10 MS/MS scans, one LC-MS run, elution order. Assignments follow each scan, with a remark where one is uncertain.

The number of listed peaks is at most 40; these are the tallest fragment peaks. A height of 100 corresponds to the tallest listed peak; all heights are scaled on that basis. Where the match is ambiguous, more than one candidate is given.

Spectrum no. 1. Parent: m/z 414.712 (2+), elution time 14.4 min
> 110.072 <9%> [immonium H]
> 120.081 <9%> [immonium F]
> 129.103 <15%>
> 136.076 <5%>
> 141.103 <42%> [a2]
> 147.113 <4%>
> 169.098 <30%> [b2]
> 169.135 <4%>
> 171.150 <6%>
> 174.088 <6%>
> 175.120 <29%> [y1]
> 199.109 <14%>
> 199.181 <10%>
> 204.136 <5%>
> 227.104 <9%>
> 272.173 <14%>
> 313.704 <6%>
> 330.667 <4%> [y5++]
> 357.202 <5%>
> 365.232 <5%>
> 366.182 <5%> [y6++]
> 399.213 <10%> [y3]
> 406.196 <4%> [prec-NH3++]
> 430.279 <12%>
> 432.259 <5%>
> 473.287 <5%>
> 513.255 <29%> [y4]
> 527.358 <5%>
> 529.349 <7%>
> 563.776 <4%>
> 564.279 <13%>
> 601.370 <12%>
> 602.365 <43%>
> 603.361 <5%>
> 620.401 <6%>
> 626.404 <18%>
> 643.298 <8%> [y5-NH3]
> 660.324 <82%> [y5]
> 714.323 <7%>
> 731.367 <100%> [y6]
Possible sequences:
1) PAFNSHR 0.98
Chemical formula: C36H53N13O10; Explained intensity: 59%; Organism: Nitratidesulfovibrio vulgaris

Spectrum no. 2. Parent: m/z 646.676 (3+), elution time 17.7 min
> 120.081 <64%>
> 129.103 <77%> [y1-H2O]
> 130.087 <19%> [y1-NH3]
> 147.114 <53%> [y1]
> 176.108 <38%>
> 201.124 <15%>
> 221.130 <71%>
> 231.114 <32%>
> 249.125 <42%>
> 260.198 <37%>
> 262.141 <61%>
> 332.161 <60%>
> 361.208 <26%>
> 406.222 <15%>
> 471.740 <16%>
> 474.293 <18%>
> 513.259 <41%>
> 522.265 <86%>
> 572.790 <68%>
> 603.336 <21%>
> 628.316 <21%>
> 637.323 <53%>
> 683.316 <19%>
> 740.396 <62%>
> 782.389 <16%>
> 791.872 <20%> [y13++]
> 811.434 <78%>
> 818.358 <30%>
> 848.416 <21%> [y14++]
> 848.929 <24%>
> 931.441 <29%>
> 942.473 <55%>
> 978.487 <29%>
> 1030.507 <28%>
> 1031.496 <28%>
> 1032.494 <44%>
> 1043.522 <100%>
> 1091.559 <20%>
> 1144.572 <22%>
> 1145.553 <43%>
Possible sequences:
1) LKITVQDSEVDNEYRK picked at isotope +1 0.60

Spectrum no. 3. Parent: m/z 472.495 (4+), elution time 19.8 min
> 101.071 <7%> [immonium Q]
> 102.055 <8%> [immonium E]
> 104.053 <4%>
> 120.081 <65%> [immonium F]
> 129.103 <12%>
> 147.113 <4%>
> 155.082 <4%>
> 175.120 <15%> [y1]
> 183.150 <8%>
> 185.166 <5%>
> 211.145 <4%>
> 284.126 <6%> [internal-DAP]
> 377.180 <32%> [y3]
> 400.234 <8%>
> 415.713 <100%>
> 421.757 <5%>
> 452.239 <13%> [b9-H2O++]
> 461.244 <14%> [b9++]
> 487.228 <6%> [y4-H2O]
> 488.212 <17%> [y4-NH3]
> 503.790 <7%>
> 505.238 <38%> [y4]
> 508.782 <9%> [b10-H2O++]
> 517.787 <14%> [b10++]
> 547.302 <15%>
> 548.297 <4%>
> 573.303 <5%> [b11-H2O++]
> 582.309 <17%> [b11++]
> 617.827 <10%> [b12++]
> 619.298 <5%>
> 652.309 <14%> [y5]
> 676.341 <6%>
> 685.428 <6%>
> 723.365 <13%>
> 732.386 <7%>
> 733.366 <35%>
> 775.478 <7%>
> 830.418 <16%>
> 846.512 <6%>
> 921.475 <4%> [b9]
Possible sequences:
1) GTLKHDAPTLEAFQSDR picked at isotope +1 0.99
Chemical formula: C81H128N24O28; Explained intensity: 51%; Organism: Nitratidesulfovibrio vulgaris

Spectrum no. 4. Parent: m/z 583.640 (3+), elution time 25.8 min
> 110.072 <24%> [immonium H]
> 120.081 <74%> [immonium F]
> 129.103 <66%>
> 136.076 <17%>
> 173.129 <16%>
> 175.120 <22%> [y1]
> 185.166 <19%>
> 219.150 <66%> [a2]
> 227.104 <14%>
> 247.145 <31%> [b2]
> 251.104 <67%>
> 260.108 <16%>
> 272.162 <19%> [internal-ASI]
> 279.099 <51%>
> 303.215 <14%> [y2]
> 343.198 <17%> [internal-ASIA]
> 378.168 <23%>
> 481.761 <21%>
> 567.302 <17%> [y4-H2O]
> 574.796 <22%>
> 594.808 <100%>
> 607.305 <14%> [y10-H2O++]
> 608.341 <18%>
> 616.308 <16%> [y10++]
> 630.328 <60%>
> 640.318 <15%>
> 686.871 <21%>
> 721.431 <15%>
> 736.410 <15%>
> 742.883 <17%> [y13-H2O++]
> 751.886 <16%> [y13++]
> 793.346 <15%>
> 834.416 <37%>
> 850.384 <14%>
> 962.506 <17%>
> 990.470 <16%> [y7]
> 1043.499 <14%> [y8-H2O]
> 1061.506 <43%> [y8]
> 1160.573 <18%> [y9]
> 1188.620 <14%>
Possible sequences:
1) VFASIAVAEEFH(+15.99)EKR 0.70

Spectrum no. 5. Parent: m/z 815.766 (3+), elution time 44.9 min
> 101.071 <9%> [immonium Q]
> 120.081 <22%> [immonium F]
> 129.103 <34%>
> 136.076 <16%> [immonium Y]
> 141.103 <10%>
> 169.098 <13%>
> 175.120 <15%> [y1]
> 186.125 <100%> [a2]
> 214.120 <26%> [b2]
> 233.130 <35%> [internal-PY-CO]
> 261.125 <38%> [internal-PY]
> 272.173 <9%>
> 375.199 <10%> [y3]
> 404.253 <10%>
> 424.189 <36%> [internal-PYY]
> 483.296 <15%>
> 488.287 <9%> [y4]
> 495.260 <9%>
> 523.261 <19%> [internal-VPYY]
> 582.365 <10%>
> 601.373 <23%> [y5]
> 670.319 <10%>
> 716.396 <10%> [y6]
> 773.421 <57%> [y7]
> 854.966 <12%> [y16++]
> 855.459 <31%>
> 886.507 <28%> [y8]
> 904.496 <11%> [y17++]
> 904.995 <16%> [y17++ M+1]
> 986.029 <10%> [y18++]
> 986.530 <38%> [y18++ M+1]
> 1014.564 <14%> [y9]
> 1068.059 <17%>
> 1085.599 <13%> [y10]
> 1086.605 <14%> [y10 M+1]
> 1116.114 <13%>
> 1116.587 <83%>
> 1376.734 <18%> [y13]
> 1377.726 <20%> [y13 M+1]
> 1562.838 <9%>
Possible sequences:
1) NVPYYVFGKGSFAQLGDLLAER picked at isotope +1 0.99
Chemical formula: C114H170N28O32; Explained intensity: 69%; Organism: Nitratidesulfovibrio vulgaris

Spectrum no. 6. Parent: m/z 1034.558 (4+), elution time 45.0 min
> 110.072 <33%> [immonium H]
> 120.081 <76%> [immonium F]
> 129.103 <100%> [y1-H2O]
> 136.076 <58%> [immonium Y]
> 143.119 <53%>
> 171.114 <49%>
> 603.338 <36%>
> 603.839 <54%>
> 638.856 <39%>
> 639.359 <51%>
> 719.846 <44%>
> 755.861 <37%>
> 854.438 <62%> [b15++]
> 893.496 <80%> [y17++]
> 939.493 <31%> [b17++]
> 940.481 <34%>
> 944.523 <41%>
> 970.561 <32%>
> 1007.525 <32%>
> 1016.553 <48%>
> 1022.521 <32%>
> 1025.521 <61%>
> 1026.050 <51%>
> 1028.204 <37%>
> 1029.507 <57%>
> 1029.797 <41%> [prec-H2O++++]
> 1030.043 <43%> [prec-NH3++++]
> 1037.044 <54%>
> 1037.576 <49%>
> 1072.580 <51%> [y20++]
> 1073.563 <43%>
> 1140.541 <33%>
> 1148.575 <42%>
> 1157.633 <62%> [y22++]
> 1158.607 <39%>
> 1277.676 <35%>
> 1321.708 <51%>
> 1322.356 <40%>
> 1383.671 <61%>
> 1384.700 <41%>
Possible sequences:
1) FLEDEHEKELLPGVALGLAWTPYGGEVLNVEVSPLKGK picked at isotope +1 0.60

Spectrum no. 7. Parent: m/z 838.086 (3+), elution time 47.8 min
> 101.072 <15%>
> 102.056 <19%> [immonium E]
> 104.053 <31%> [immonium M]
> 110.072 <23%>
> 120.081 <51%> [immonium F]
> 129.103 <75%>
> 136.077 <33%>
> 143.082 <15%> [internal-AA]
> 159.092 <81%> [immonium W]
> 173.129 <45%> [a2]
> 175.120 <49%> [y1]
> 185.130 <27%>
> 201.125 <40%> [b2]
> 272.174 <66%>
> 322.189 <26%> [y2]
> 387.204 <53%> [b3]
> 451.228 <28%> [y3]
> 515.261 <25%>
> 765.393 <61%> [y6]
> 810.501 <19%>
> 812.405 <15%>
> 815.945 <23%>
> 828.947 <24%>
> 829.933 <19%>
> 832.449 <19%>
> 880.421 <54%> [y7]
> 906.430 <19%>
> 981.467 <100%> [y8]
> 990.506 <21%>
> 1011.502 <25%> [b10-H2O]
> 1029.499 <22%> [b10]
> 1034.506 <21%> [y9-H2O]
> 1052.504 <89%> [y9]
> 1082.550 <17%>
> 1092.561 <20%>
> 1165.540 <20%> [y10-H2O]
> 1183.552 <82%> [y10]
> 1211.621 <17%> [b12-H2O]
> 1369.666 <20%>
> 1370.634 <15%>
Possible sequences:
1) SIWLNAADGTLSVMATDSNIEFR picked at isotope +1 0.99
Chemical formula: C109H171N29O37S; Explained intensity: 65%; Organism: Nitratidesulfovibrio vulgaris

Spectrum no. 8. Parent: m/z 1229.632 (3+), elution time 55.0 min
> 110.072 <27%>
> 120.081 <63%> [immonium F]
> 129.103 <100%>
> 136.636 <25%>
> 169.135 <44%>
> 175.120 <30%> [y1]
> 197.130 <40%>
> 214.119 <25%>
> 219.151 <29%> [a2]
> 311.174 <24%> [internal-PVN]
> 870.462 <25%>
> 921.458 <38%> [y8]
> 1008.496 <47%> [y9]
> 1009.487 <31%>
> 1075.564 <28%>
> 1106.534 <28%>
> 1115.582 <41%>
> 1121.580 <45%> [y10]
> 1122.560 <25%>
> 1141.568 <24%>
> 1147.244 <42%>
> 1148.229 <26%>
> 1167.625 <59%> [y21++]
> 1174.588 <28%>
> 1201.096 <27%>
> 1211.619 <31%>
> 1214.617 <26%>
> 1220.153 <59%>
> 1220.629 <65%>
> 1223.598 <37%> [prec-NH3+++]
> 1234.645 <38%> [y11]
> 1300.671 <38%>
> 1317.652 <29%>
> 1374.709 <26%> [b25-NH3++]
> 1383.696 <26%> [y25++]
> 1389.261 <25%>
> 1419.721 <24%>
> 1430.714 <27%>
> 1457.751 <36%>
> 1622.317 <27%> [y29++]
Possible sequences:
1) FVPVNTDFDGM(+15.99)IPALLSDKFDIIISGMTVTQER picked at isotope +1 0.85
Chemical formula: C165H261N39O52S2; Explained intensity: 34%; Organism: Nitratidesulfovibrio vulgaris

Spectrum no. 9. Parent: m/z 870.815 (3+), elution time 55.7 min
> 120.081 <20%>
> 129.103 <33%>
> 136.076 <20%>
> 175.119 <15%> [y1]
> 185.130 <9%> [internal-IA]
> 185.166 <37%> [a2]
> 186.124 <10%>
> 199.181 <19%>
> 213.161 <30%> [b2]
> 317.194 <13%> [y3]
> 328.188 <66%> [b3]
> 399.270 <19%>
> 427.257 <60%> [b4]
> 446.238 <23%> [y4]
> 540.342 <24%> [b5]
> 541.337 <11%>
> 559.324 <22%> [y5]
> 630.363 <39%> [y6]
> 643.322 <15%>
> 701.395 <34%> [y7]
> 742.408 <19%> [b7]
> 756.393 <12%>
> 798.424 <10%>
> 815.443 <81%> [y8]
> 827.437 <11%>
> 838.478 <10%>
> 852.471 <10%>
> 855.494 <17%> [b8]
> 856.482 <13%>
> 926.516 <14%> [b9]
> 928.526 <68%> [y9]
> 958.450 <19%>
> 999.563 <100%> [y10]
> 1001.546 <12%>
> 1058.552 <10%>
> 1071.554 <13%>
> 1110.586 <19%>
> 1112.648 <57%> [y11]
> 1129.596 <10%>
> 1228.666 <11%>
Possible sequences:
1) VIDVISDIADQTNLLALNAAIEAAR picked at isotope +1 0.90
Chemical formula: C113H193N31O39; Explained intensity: 70%; Organism: Nitratidesulfovibrio vulgaris

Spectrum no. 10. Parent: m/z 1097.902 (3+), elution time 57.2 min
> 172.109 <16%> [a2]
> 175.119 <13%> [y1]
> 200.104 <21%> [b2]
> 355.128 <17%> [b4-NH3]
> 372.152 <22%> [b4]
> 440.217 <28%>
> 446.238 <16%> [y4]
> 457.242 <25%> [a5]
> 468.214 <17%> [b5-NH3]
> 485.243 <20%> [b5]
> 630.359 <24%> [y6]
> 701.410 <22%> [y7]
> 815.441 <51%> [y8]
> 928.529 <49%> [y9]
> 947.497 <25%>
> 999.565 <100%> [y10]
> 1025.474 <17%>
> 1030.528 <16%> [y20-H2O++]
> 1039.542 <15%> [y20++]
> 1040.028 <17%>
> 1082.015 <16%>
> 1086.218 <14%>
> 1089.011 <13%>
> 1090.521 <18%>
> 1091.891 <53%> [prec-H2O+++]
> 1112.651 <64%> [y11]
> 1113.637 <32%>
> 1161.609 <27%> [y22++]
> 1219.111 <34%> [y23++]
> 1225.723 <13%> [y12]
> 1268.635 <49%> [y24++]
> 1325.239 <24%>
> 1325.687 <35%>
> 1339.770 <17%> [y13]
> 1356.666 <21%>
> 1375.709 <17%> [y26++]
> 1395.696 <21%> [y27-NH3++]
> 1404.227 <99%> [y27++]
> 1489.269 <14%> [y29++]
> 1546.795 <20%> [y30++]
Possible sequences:
1) QADGIGTIVDMISDVADQTNLLALNAAIEAAR with a sodium ion in place of a proton (+21.982 Da); the site is not settled 0.90
Organism: Nitratidesulfovibrio vulgaris

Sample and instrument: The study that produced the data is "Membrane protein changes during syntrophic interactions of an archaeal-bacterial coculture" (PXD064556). Organisms in this study: Nitratidesulfovibrio vulgaris str. Hildenborough and Methanococcus maripaludis S2. Sample details: material: whole cells; medium: CCMA medium, anaerobic, 37 °C; time: stationary phase. The digestion used trypsin. The spectra come from Orbitrap Exploris 480, and fragmentation was by HCD.